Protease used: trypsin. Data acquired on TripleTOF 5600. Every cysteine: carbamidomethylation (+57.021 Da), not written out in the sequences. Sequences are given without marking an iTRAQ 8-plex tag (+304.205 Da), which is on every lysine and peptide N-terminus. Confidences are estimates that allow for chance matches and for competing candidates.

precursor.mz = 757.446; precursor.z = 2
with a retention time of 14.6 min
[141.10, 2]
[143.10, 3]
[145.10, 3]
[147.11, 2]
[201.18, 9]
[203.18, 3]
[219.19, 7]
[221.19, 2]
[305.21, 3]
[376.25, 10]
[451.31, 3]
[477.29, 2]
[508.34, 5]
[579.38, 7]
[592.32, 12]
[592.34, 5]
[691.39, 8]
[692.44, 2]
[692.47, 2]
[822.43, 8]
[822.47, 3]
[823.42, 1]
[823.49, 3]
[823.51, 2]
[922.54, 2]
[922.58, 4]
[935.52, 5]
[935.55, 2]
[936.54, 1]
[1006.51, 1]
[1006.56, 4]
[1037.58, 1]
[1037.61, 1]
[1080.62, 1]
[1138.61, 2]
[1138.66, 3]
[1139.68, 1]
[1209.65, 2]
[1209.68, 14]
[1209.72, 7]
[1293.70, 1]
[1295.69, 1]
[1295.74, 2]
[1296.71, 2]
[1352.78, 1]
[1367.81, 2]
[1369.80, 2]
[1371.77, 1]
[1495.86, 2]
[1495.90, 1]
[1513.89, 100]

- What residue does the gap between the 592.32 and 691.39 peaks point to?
  The difference is 99.07, which corresponds to valine (V), residue mass 99.07.

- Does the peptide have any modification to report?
  No modification to report.

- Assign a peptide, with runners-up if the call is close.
  ATDVMIAGK (99%)

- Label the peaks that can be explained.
  whole tag 305.21; b1 376.25; y1 451.31; b2 477.29; y2 508.34; y3 579.38; b3 592.32; b4 691.39; y4 692.47; b5 822.43; y5 823.51; y6 922.58; b6 935.52; b7 1006.56; y7 1037.61; y8 1138.66; precursor 1513.89